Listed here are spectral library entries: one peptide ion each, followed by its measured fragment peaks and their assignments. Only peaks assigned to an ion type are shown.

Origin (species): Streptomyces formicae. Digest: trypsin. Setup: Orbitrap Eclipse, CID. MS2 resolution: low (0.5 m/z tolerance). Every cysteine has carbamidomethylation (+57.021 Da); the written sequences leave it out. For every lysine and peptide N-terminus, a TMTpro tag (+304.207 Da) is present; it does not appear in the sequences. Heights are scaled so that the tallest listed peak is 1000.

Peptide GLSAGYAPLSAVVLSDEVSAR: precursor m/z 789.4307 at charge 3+
246.09;67 (y(2))
333.16;332 (y(3))
432.23;86 (y(4))
511.28;73 (b(8)²⁺)
561.28;90 (y(5))
567.90;89 (b(9)²⁺)
637.90;304 (b(11)-H2O²⁺)
646.87;110 (b(11)²⁺)
676.35;647 (y(6))
677.34;125 (y(6) isotope)
696.38;1000 (b(12)²⁺)
721.84;100 (y(14)²⁺)
745.88;853 (b(13)²⁺)
763.37;712 (y(7))
764.38;149 (y(7) isotope)
802.48;432 (b(14)²⁺)
845.94;637 (b(15)²⁺)
853.46;113 (b(6))
876.42;293 (y(8))
877.42;54 (y(8) isotope)
924.52;371 (b(7))
925.48;99 (b(7) isotope)
967.96;107 (b(17)²⁺)
975.50;185 (y(9))
976.45;86 (y(9) isotope)
1017.55;828 (b(18)²⁺)
1061.02;422 (b(19)²⁺)
1074.59;119 (y(10))
1087.52;183 (b(20)-H2O²⁺)
1096.51;55 (b(20)²⁺)
1490.79;58 (b(13))
Confidence in the match: near certain